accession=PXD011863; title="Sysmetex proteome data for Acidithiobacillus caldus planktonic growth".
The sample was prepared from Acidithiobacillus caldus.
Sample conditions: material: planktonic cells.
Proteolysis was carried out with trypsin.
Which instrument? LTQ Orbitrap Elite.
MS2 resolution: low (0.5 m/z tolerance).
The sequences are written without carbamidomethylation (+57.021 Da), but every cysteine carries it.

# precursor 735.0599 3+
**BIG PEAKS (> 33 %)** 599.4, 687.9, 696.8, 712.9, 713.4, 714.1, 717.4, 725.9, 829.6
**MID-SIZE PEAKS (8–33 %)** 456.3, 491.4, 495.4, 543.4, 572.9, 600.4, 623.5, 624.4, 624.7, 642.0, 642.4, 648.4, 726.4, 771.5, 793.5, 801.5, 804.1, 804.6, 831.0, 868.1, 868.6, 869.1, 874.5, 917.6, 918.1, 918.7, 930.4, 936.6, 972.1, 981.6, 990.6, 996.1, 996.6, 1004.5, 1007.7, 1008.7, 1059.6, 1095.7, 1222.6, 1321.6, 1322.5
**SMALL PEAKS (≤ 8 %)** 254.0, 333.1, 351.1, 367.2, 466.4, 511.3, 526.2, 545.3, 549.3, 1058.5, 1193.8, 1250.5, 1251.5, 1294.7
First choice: LEQPTFITEYPLEVSPLAR
Match confidence: almost certain
Mods: none
Molecular formula: C102H159N23O31
Error: +0.3 ppm
Matched intensity: 27%
Bonds covered: 9 of 18
Protein: Lysine--tRNA ligase (lysS, A0A1E7YSX5)
Protein's organism: Acidithiobacillus caldus
Neutral mass: 2202.158 Da
Fragment assignments: y4 = 456.3, y9 2+ = 491.4, y5-NH3 = 526.2, y5 = 543.4, y10 2+ = 572.9, y6 = 642.4, y12 2+ = 687.9, y7 = 771.5, a7 = 801.5, b7 = 829.6, b14 2+ = 831.0, y15 2+ = 868.6, b15 2+ = 874.5, b8 = 930.4, y17-H2O 2+ = 972.1, y9 = 981.6, b9 = 1059.6, b10 = 1222.6